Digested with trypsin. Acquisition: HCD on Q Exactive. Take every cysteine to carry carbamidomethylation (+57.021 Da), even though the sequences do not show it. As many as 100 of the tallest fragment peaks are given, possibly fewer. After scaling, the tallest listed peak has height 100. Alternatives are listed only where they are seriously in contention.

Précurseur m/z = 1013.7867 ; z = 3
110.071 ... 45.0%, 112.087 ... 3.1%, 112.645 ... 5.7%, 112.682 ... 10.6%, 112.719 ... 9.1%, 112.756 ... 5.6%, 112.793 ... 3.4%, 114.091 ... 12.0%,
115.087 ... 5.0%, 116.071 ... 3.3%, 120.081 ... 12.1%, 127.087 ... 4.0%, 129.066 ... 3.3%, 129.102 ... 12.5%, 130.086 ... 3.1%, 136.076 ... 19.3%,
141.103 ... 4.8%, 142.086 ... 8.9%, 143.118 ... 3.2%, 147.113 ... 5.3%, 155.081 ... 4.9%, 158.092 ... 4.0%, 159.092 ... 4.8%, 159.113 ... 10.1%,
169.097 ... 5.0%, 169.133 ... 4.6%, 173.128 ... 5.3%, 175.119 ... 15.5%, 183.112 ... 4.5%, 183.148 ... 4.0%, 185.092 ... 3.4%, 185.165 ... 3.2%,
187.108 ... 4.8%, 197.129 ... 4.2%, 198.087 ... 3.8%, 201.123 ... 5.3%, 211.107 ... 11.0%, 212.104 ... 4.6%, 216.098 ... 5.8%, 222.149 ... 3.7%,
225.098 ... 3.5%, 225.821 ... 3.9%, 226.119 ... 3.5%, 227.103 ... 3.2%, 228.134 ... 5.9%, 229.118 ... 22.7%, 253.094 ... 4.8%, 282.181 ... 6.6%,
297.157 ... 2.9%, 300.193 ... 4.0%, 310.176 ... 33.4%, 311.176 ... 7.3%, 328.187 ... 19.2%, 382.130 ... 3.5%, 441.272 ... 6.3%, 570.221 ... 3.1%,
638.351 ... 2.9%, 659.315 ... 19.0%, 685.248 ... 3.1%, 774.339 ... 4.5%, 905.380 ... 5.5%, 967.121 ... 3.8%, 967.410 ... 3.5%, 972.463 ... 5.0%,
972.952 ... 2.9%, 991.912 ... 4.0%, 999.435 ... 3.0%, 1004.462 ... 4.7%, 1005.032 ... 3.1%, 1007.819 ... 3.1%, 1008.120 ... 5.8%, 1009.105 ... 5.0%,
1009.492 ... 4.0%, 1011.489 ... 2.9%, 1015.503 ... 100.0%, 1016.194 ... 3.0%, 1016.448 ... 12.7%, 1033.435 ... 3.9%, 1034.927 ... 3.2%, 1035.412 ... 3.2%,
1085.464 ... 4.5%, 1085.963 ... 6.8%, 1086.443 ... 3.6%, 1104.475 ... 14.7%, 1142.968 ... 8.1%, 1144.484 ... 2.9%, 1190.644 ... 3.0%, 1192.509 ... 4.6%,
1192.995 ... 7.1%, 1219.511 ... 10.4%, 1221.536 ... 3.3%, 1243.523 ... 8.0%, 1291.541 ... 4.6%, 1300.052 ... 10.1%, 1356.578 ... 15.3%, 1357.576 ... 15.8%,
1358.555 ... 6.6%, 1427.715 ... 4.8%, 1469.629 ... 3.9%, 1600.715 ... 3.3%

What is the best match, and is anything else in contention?
[+42.0106]-VSVINTVDTSHEDMIHDAQMDYYGTR, almost certain

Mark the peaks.
| m/z | ion |
|---|---|
| 110.07 | imm. H |
| 310.18 | b3-H2O+ |
| 229.12 | b2+ |
| 136.08 | imm. Y |
| 328.19 | b3+ |
| 659.32 | y5+ |
| 1357.58 | y11+ iso1 |
| 175.12 | y1+ |
| 1356.58 | y11+ |
| 1104.48 | y9+ |
| 114.09 | a1+ |
| 211.11 | b2-H2O+ |
| 1219.51 | y10+ |
| 1300.05 | y22++ |
| 159.11 | internal SV-CO |
| 142.09 | b1+ |
| 1142.97 | y19++ |
| 1085.96 | y18++ iso1 |
| 441.27 | b4+ |
| 228.13 | internal IN |
| 1008.12 | precursor-NH3+++ |
| 216.10 | internal NT |
| 905.38 | y7+ |
| 201.12 | a2+ |
| 169.10 | internal SV-H2O |
| 187.11 | internal SV |
| 253.09 | internal HD |
| 1192.51 | y20++ |
| 1291.54 | y22-NH3++ |
| 774.34 | y6+ |
| 1085.46 | y18++ |
| 300.19 | a3+ |
| 158.09 | y1-NH3+ |
| 1033.44 | y8+ |
| 1469.63 | y12+ |
| 198.09 | internal NT-H2O |
| 225.10 | internal SH |
| 1600.72 | y13+ |
| 1034.93 | y17++ |
| 112.09 | imm. R-NH3 |
| 638.35 | b6-H2O+ |

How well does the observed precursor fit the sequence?
Theoretical m/z = 1013.7868, thus error = -0.1 ppm.

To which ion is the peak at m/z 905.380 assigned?
m/z 905.380 represents y7+, namely the last 7 residues (MDYYGTR), charge 1+.

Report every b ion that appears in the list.
b1, b2, b3 and b4.